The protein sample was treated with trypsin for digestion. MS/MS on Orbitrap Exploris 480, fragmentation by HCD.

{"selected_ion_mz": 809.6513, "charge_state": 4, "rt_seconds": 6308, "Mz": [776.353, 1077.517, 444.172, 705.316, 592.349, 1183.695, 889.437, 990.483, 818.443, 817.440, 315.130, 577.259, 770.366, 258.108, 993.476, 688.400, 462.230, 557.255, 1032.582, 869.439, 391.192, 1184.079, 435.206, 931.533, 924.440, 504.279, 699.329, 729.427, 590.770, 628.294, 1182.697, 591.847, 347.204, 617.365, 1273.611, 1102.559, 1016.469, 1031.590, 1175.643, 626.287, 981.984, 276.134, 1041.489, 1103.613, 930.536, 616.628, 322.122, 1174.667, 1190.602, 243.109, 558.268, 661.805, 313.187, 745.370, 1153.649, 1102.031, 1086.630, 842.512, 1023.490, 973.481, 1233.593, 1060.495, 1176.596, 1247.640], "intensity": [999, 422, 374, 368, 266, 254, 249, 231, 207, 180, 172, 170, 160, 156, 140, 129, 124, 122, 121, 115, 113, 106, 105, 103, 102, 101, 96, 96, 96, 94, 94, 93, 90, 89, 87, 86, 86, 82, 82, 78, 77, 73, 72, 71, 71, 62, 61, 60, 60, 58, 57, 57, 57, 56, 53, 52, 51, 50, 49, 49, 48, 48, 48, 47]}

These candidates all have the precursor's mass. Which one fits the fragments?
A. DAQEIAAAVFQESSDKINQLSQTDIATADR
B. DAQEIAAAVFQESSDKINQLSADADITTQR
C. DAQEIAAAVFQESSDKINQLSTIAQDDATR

C

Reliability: very strong, 99%
Fragment annotation:
243.109  int(NQ)
258.108  int(QE)
276.134  int(FQ)
313.187  int(IAQ)
315.130  b3
347.204  y3
444.172  b4
462.230  y4
557.255  b5
577.259  y5
628.294  b6
699.329  b7
705.316  y6
770.366  b8
776.353  y7
869.439  b9
889.437  y8
973.481  y18-NH3²⁺
981.984  y18²⁺
990.483  y9
1023.490  b19²⁺
1060.495  y10-NH3
1077.517  y10
1102.031  y20-NH3²⁺
1184.079  y21²⁺
1190.602  y11
1273.611  b12
Likely co-fragmented peptide: ALTGSQTAGDNYAAATLEAILTDR (3+), giving y3 391.192, y4 504.279, y5 617.365, y6 688.400, y7 817.440, b11 1016.469